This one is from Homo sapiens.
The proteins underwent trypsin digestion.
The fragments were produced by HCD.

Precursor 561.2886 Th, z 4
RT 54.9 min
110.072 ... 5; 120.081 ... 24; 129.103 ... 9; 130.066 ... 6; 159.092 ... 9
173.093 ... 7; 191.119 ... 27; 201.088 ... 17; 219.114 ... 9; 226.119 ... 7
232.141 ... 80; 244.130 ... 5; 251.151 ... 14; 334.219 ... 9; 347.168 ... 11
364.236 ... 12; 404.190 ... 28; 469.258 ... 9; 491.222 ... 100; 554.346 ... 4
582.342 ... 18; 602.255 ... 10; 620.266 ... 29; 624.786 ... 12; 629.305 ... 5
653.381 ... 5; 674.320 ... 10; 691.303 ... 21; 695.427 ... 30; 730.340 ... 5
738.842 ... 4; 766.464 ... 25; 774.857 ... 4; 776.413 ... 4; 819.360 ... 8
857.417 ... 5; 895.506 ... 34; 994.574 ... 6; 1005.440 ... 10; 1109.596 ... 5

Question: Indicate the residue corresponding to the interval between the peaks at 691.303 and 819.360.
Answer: The spacing of 128.057 matches glutamine (Q), whose residue mass is 128.059.

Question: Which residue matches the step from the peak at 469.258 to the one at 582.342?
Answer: Here the gap is 113.084, a match for leucine or isoleucine (L/I) with its residue mass of 113.084.

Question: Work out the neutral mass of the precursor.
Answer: Applying (m/z − 1.00728) × 4 yields 2241.125 Da.

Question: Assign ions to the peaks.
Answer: 232.141 y2 +GR; 347.168 y3 +D; 404.190 y4 +G; 491.222 y5 +S; 620.266 y6 +E; 691.303 y7 +A; 819.360 y8 +Q; 1005.440 y9 +W; 624.786 y11²⁺ +DK; 674.320 y12²⁺ +V; 738.842 y13²⁺ +E; 219.114 b2 +AF; 469.258 b4 +LH; 582.342 b5 +L; 695.427 b6 +L; 766.464 b7 +A; 895.506 b8 +E; 994.574 b9 +V; 1109.596 b10 +D; 602.255 y6-H2O; 191.119 a2; 554.346 a5; 173.093 int AE-CO; 201.088 int AE; 244.130 int DK; 251.151 int LH; 364.236 int LHL; 110.072 imm H; 120.081 imm F; 159.092 imm W

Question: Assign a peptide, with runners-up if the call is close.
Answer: AFLHLLAEVDKWQAESGDGR (prob. 0.99)